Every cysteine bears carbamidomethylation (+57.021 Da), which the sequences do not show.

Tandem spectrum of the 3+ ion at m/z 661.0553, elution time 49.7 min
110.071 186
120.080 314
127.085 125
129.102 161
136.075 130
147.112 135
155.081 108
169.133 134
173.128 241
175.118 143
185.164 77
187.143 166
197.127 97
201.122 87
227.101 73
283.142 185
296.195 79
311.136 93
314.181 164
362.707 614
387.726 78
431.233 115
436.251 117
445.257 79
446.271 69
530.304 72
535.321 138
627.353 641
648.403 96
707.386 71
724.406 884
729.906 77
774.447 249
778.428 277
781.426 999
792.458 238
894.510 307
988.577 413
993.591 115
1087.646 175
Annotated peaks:
175.118: y1
431.233: y4
530.304: y5
627.353: y6
314.181: y6^2
724.406: y7
362.707: y7^2
781.426: y8
894.510: y9
436.251: b5
535.321: b6
648.403: b7
792.458: b9
988.577: b11
1087.646: b12
774.447: b9-H2O
127.085: int. GP-CO
155.081: int. GP
169.133: int. PV-CO
197.127: int. PV
296.195: int. PVV
Leading candidate: APAPVVLGSPVVLGPPVGQAR, high, 99%
Molecular formula: C91H153N25O24
Monoisotopic mass: 1980.1520 Da
Error: -4.0 ppm
Matched intensity: 69%
Backbone bonds with an ion: 12 of 20
Protein match: Zinc finger protein 574 (ZNF574, Q6ZN55)
Location: 156-176
Taxon: Homo sapiens
Precursor neutral mass: 1980.144 Da
Stretches of unproven order: A1-V5, G8-S9, P10-V11, G18-A20

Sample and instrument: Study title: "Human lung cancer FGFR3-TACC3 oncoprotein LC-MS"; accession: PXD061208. This one is from Homo sapiens. Sample conditions: strain: A549; material: cell lysate immunoprecipitate; extract: anti-FLAG immunoprecipitation. The protease here was trypsin. Which instrument and fragmentation? Orbitrap Exploris 480 and HCD.